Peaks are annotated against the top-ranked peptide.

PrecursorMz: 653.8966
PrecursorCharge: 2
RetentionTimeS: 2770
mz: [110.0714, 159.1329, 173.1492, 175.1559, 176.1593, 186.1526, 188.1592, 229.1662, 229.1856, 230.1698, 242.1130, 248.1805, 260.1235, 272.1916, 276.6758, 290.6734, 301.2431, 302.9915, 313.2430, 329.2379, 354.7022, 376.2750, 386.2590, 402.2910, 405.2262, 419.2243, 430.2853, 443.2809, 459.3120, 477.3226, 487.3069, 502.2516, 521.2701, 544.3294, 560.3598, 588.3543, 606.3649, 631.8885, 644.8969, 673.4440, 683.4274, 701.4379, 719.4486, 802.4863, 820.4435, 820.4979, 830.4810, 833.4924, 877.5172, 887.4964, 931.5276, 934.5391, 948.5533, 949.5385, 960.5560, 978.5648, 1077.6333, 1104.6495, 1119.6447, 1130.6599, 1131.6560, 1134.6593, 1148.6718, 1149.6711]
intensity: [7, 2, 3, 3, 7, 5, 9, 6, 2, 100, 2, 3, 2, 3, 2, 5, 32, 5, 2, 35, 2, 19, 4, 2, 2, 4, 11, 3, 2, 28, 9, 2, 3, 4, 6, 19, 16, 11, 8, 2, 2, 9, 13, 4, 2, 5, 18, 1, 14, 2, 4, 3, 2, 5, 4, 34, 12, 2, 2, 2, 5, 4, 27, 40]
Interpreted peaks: y1+ +K(tmt) at 376.2750, y2+ +T at 477.3226, y3+ +E at 606.3649, y4+ +L at 719.4486, y5+ +T at 820.4979, y6+ +G at 877.5172, y7+ +T at 978.5648, b1+ +(tmt)-V at 329.2379, b2+ +T at 430.2853, b3+ +G at 487.3069, b4+ +T at 588.3543, b5+ +L at 701.4379, b6+ +E at 830.4810, b7+ +T at 931.5276, y5-H2O+ at 802.4863, y7-H2O+ at 960.5560, b5-H2O+ at 683.4274, a1+ at 301.2431, a2+ at 402.2910, a3+ at 459.3120, a4+ at 560.3598, a5+ at 673.4440, prec-H2O++ at 644.8969, TGT-H2O internal at 242.1130, TGT internal at 260.1235, cleaved tag at 230.1698
Best hit: (tmt)-VTGTLETK(tmt)
Confidence in the match: 99%
Molecular formula: C52[13C]8H105N11[15N]2O18
Calculated mass: 1305.7910 Da
Error: -9.4 ppm
Matched intensity: 66%
Bonds covered: 7 of 7
Neutral mass: 1305.779 Da
Stretches of unproven order: none

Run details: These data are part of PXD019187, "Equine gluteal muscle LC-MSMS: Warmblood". This sample is of Equus caballus origin. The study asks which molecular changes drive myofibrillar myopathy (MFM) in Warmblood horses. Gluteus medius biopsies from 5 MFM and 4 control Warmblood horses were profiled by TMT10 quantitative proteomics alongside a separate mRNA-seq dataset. The sample: strain: Warmblood; material: gluteus medius muscle; mixed groups: myofibrillar myopathy and control horses in one TMT10 set; extract: RIPA buffer protein extract, tryptic peptides. Proteins were subjected to digestion with trypsin. The mass spectrometer used for acquisition was Q Exactive HF.